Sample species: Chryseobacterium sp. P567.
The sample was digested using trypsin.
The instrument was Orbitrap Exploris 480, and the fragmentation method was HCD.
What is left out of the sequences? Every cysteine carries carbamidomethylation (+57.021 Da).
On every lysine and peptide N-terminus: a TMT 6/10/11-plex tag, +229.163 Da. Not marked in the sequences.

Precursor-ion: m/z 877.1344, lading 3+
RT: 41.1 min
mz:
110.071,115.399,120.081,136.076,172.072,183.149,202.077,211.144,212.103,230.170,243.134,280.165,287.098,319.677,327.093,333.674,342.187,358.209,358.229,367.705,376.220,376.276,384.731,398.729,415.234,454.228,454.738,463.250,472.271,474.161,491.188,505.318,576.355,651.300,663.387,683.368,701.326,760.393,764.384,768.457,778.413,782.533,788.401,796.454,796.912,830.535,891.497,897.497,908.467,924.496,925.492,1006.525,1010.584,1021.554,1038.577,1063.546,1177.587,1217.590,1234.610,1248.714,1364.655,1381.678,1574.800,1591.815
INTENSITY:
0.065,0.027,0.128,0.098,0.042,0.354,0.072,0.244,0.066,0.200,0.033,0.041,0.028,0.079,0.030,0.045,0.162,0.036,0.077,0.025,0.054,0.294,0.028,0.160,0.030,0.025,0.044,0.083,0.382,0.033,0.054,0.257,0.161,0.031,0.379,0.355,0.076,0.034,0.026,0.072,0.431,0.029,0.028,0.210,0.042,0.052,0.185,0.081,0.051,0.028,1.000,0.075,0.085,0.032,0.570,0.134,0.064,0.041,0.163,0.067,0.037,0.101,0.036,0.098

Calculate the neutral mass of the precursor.
It comes to 2628.381 Da, via (m/z − 1.00728) × 3.

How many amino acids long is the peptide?
20 residues in total.

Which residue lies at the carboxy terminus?
Lysine [K].

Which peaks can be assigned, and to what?
* 120.081 = imm(F)
* 172.072 = internal GN
* 183.149 = internal IP-CO
* 211.144 = internal IP
* 212.103 = internal NP
* 230.170 = cleaved tag
* 243.134 = internal IE
* 280.165 = y3-NH3²⁺
* 287.098 = internal NGD
* 358.209 = internal PIF
* 358.229 = b1
* 376.276 = y1
* 415.234 = internal PIFG
* 454.228 = internal PNIE
* 472.271 = b2
* 505.318 = y2
* 576.355 = y3
* 663.387 = y4
* 683.368 = b4
* 768.457 = a5
* 778.413 = y5
* 796.454 = b5
* 891.497 = y6
* 897.497 = a6
* 908.467 = b6-NH3
* 925.492 = b6
* 1006.525 = y7
* 1010.584 = a7
* 1021.554 = b7-NH3
* 1038.577 = b7
* 1063.546 = y8
* 1177.587 = y9
* 1217.590 = y10-NH3
* 1234.610 = y10
* 1248.714 = b9
* 1364.655 = y11-NH3
* 1381.678 = y11
* 1574.800 = y13-NH3
* 1591.815 = y13

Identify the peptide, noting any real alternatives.
QNPNIEIPIFGNGDIDSAEK
P(correct): 99%
Competing matches: none

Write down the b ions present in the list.
b1, b2, b4, b5, b6, b7 and b9.

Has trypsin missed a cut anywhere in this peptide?
There are none.